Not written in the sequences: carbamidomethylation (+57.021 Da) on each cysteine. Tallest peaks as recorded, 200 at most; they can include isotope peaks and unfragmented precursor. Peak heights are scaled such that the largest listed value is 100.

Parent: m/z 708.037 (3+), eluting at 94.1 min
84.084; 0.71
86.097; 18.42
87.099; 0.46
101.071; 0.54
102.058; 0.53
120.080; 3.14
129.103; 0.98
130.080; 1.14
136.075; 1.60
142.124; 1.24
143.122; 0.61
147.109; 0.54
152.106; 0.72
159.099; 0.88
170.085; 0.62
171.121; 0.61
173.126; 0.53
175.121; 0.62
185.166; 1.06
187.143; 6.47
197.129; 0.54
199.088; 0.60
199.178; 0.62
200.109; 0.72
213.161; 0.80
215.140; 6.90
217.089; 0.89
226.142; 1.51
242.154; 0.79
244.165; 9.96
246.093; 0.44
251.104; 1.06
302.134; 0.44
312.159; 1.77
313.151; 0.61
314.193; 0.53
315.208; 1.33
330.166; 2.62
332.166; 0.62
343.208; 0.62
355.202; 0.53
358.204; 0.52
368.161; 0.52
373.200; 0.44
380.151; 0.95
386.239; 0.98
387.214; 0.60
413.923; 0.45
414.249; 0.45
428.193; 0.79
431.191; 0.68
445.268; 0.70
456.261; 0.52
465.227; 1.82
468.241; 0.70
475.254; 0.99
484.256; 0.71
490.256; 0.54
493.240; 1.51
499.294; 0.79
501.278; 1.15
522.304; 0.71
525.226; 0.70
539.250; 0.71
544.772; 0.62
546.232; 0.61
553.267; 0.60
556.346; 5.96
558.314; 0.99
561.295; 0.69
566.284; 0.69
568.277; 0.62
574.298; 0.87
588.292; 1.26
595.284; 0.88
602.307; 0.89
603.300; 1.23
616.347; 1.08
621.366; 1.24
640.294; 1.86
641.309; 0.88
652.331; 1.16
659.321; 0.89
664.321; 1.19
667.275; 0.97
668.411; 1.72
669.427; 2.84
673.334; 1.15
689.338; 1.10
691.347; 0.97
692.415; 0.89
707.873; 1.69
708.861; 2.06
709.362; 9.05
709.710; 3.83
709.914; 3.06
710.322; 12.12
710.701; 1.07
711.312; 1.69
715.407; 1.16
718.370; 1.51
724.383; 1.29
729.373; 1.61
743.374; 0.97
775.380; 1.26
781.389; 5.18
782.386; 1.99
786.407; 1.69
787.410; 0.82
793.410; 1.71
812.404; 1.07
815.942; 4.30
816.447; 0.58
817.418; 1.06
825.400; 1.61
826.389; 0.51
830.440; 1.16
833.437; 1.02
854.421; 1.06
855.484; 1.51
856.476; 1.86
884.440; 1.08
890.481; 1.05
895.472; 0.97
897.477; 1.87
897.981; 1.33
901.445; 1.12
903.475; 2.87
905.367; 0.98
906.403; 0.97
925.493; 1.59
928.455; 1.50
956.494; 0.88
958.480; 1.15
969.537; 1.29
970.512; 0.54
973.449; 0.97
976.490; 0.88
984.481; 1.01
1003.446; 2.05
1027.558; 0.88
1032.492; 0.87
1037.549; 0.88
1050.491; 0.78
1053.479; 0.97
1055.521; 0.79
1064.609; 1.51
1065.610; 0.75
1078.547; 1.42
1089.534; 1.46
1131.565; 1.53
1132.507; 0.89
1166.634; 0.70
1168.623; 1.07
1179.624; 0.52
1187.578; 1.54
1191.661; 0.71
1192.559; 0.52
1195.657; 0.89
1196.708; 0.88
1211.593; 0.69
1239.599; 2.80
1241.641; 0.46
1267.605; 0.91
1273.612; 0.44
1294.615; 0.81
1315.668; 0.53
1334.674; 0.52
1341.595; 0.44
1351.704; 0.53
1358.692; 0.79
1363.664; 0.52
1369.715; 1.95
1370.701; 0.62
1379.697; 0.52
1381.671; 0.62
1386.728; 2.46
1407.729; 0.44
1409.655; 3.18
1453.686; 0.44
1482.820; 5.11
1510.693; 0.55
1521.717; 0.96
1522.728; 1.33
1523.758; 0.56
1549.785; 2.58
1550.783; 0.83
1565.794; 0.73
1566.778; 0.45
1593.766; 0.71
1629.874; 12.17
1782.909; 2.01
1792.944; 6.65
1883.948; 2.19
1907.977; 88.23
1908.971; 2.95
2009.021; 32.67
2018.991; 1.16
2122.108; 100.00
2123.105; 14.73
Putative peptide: LTDYFLQDRDWLGIAAPK
Estimated probability: 50%
Next best: LTDYFLQDRDWLGLAAPK - 50%
Leucine and isoleucine cannot be told apart here.
Observed mass: 2121.089 Da
Matched peaks (top candidate): 244.165 is y2, 315.208 is y3, 386.239 is y4, 556.346 is y6, 669.427 is y7, 1369.715 is y12, 1482.820 is y13, 1629.874 is y14, 1792.944 is y15, 1907.977 is y16, 2009.021 is y17, 215.140 is b2, 330.166 is b3, 493.240 is b4, 640.294 is b5, 1267.605 is b10, 1453.686 is b11, 1566.778 is b12, 812.404 is b13++, 129.103 is y1-H2O, 1351.704 is y12-H2O, 197.129 is b2-H2O, 312.159 is b3-H2O, 568.277 is b9-NH3++, 775.380 is b12-NH3++, 187.143 is a2, 1239.599 is a10, 2122.108 is precursor, 539.250 is int(DYFL), 86.097 is immonium L/I, 101.071 is immonium Q, 120.080 is immonium F, 136.075 is immonium Y, 87.099 is immonium L/I 13C, 1908.971 is y16 13C, 2123.105 is precursor 13C

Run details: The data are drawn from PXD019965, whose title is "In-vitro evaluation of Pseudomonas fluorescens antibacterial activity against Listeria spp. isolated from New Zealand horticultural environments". Species: Pseudomonas fluorescens. The sample: material: cells; medium: BHI broth; time: 24 h growth; extract: whole-cell lysate, tryptic digest. Proteins were digested with trypsin. Tandem mass spectra were obtained on TripleTOF 6600.